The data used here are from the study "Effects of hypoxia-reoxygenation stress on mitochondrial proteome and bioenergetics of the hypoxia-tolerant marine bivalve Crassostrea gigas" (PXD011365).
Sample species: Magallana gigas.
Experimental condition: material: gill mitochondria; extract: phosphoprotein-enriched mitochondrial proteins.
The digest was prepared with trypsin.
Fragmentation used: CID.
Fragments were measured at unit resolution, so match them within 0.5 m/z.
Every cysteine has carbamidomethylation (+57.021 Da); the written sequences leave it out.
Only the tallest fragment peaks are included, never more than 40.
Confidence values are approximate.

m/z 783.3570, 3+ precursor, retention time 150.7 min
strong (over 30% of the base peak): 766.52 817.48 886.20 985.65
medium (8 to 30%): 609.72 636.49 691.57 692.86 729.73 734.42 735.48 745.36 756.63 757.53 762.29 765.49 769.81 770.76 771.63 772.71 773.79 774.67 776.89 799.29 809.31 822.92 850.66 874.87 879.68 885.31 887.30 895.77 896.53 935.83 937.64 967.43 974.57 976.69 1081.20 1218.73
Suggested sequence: SGSFPDLIFCSLQSGDGNSFGR
Reliability: highly likely
Precursor error: -2.0 ppm | Intensity explained: 34% | Cleavages seen: 6 of 21 | Measured neutral mass: 2347.049 Da | Stretches of unproven order: S1-D6, C10-Q13, G15-R22
Marked peaks:
ion	m/z
y13++	692.86
y7-H2O+	734.42
y14++	766.52
b15++ or b8-H2O+	799.29
y8+	809.31
b8+	817.48
y15++	822.92
y16++	879.68
y9+	896.53
y18++ or b19++	985.65